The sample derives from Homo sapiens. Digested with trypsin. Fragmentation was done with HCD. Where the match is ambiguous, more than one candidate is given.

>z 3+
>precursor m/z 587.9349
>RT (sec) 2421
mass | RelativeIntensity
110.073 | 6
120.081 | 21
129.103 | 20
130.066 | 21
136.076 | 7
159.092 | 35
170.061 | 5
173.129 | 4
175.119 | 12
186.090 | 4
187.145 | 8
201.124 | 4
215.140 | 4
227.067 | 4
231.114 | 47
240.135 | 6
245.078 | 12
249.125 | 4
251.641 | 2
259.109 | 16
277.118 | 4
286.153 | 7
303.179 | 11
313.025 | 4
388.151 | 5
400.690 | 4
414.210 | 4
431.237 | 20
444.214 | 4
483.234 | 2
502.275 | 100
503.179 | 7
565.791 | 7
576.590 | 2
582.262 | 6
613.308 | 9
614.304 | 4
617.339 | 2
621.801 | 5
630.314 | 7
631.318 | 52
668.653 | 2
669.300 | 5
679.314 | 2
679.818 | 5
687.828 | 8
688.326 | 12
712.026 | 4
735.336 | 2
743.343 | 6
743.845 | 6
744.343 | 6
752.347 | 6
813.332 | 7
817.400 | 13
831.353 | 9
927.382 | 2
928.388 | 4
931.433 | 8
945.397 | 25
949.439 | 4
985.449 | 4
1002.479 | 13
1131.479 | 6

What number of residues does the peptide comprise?
The peptide is 14 residues long.

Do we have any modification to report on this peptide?
Yes, it has cyclisation to pyroglutamate on the N-terminus.

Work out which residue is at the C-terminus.
Arginine, written R.

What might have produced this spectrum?
(pyro)-QFEDEKANWEAQQR
Assignment confidence: high
Alternatives: none close

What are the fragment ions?
175.119,y1
303.179,y2
431.237,y3
502.275,y4
251.641,y4²⁺
631.318,y5
817.400,y6
931.433,y7
1002.479,y8
565.791,y9²⁺
630.314,y10²⁺
687.828,y11²⁺
752.347,y12²⁺
259.109,b2
388.151,b3
503.179,b4
831.353,b7
945.397,b8
1131.479,b9
286.153,y2-NH3
414.210,y3-NH3
613.308,y5-H2O
400.690,y6-NH3²⁺
985.449,y8-NH3
621.801,y10-NH3²⁺
679.314,y11-NH3²⁺
743.343,y12-H2O²⁺
927.382,b8-H2O
231.114,a2
582.262,parent-NH3³⁺
227.067,int(ED-H2O)
245.078,int(ED)
249.125,int(FE-CO)
277.118,int(FE)
444.214,int(DEKA)
120.081,immonium F
159.092,immonium W
688.326,y11²⁺ iso1
743.845,y12-H2O²⁺ iso1
744.343,y12-H2O²⁺ iso2

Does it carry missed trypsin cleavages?
1: after K6.

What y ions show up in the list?
y1, y2, y3, y4, y5, y6, y7, y8, y9, y10, y11 and y12.

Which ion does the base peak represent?
m/z 502.275 is identified as y4, representing the last 4 residues (AQQR), charge 1+.

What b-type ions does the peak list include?
b2, b3, b4, b7, b8 and b9.